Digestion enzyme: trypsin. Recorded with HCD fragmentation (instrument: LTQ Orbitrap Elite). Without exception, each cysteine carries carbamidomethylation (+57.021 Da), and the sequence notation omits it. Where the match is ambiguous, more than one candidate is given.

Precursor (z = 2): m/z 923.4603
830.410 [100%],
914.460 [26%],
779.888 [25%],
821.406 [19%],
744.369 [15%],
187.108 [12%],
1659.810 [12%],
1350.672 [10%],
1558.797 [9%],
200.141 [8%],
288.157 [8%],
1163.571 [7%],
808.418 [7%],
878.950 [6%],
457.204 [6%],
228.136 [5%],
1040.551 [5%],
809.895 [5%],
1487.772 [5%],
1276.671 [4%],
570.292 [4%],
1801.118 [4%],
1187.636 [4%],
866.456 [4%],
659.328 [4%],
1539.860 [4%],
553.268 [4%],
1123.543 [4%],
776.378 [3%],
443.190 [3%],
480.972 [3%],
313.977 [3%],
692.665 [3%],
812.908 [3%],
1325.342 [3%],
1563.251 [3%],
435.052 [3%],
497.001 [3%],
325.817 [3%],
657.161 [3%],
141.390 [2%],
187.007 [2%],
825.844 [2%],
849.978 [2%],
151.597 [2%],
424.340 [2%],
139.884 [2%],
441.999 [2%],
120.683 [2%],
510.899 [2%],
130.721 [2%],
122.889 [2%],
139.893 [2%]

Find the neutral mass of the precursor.
First m/z − 1.00728, then × 2: 1844.906 Da.

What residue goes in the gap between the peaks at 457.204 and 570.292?
The match is leucine or isoleucine (L/I): gap 113.088, residue mass 113.084.

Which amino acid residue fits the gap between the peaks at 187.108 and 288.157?
The gap equals 101.049 and corresponds to threonine (T), which has a residue mass of 101.048.

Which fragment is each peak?
b14(2+) = 830.410, precursor-H2O(2+) = 914.460, b13(2+) = 779.888, b14-H2O(2+) = 821.406, b12(2+) = 744.369, y2 = 187.108, b14 = 1659.810, b11 = 1350.672, a2 = 200.141, y3 = 288.157, y10 = 1163.571, b15(2+) = 878.950, b4 = 457.204, b2 = 228.136, b9 = 1040.551, y14(2+) = 809.895, b5 = 570.292, b5-NH3 = 553.268

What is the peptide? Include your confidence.
NINDLLNKDFYHATPA
Reliability: 99%

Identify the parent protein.
Non-selective voltage-gated ion channel 1 (POR1, P04840), residues 12 to 27.